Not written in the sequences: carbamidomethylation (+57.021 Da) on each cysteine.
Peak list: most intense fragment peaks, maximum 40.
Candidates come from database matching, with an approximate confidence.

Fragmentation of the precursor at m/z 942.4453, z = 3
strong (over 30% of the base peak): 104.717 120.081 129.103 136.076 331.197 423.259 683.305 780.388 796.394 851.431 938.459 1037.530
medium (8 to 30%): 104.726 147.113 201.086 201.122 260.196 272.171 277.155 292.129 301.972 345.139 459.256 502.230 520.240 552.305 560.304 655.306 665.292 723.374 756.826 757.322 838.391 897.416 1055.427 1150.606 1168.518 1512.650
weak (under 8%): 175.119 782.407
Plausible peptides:
  KQNCFDDFISGAEYLVSAGYTQPSK (0.99)
Mods: only the fixed ones | Chemical formula: C125H185N31O42S | Calculated mass: 2824.3014 Da | Observed mass: 2824.314 Da
Fragment annotation: y1 = 147.113; y3 = 331.197; y4 = 459.256; y5 = 560.304; y6 = 723.374; y7 = 780.388; y8 = 851.431; y9 = 938.459; y10 = 1037.530; y11 = 1150.606; b8 = 1055.427; b9 = 1168.518; b13 = 1512.650; b13++ = 756.826; y1-H2O = 129.103; b2-H2O++ = 120.081; b12-H2O++ = 683.305; internal-AE = 201.086; internal-IS = 201.122; internal-YL = 277.155; internal-AGY = 292.129; internal-SGAE = 345.139; imm Y = 136.076; b13++ isotope = 757.322

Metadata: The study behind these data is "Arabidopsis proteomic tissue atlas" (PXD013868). This sample is of Arabidopsis thaliana origin. Atlas of the proteome and phosphoproteome of 30 tissues of Arabidopsis thaliana Col-0, with protein complex profiling by size-exclusion chromatography in leaf, flower and root, and a seed protein chase experiment with cycloheximide or MG132 over 8 to 24 h. Each sample was deeply fractionated offline, so runs are fractions of samples. Sample details: strain: Columbia-0; genotype: wild type. Enzyme used for proteolysis: trypsin. Peptides were fragmented with HCD and the spectra were recorded on Q Exactive HF.